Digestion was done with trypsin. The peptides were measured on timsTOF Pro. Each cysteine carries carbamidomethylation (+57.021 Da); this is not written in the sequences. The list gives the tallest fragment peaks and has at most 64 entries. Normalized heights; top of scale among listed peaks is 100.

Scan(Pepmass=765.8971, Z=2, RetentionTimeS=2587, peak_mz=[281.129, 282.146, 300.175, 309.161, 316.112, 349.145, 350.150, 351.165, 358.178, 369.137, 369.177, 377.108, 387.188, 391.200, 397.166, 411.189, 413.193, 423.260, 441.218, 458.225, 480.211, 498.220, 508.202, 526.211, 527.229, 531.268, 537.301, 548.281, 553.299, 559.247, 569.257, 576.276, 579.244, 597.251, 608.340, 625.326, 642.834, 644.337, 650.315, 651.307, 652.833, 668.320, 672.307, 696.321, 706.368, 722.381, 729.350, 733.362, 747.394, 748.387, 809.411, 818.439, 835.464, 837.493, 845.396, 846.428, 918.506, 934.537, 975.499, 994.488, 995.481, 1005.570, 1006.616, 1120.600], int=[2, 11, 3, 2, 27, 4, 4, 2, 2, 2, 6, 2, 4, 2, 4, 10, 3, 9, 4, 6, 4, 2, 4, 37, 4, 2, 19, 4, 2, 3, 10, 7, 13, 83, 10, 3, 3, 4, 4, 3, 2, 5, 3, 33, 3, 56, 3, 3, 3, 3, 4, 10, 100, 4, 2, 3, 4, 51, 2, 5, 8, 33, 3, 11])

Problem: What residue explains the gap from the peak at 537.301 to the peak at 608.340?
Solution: The residue matching the gap of 71.039 is alanine (A), residue mass 71.037.

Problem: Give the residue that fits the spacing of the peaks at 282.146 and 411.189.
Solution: The gap comes to 129.043. The residue that fits is glutamate (E), residue mass 129.043.

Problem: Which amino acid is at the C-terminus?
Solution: Lysine, symbol K.

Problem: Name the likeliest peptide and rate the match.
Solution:
#1 (pyro)-QVAEDAVLNANYIK	0.99

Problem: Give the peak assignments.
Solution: y3 +YIK 423.260, y4 +N 537.301, y5 +A 608.340, y6 +N 722.381, y7 +L 835.464, y8 +V 934.537, y9 +A 1005.570, y10 +D 1120.600, y11 2+ +E 625.326, b3 +(pyro)-QVA 282.146, b4 +E 411.189, b5 +D 526.211, b6 +A 597.251, b7 +V 696.321, b8 +L 809.411, b10 +NA 994.488, y7-NH3 818.439, b5-H2O 508.202, b6-H2O 579.244, a5 498.220, a6 569.257, int AED 316.112, int NYI 391.200

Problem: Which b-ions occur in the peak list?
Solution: b3, b4, b5, b6, b7, b8 and b10.

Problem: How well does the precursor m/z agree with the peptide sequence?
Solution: The theoretical m/z is 765.8936, which gives an error of +4.6 ppm.